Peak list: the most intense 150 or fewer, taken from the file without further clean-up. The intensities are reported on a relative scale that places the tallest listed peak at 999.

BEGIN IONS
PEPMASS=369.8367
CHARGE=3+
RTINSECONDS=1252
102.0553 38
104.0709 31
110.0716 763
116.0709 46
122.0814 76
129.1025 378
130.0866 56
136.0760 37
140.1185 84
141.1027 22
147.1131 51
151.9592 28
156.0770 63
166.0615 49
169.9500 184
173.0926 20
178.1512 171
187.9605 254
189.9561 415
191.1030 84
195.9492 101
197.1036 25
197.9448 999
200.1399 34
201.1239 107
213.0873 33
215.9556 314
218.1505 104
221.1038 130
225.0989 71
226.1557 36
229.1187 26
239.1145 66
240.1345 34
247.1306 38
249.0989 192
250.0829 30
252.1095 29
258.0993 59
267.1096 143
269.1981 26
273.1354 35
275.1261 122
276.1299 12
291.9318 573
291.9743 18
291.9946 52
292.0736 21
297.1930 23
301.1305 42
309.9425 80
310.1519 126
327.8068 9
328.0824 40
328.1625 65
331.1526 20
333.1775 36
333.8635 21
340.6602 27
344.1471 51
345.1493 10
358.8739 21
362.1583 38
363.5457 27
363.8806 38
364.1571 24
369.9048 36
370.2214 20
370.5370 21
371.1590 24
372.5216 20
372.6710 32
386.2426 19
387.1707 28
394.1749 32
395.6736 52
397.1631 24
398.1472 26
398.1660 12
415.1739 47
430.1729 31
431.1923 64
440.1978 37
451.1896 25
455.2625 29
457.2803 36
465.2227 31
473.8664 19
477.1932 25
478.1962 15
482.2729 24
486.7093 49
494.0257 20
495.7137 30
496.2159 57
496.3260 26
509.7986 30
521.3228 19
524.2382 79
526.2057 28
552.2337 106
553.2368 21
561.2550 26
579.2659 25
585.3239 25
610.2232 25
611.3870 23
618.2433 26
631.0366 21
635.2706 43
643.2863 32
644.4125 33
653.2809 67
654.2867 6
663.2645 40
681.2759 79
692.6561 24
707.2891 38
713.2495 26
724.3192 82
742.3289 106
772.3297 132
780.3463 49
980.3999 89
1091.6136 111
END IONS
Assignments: y2 at 191.1030, y3 at 328.1625, y4 at 465.2227, y5 at 579.2659, y6 at 742.3289, y7++ at 440.1978, b2 at 229.1187, b5 at 643.2863, b6 at 780.3463, y2-H2O at 173.0926, y3-H2O at 310.1519, y5-H2O at 561.2550, y6-H2O at 724.3192, y7-H2O++ at 431.1923, y8-H2O++ at 495.7137, a2 at 201.1239, imm. E at 102.0553, imm. H at 110.0716, imm. Y at 136.0760
Ranked matches:
* VEHYNHHTA [99%]
PTMs: none; Error: -1.0 ppm; Backbone bonds with an ion: 6 of 8; Organism: Homo sapiens; Precursor neutral mass: 1106.488 Da

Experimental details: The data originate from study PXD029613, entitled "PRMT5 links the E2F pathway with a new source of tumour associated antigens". Sample: Homo sapiens. Experimental condition: strain: HCT116; material: colon cancer cells. There was no protease digestion in this experiment. Data were collected on Orbitrap Fusion Lumos.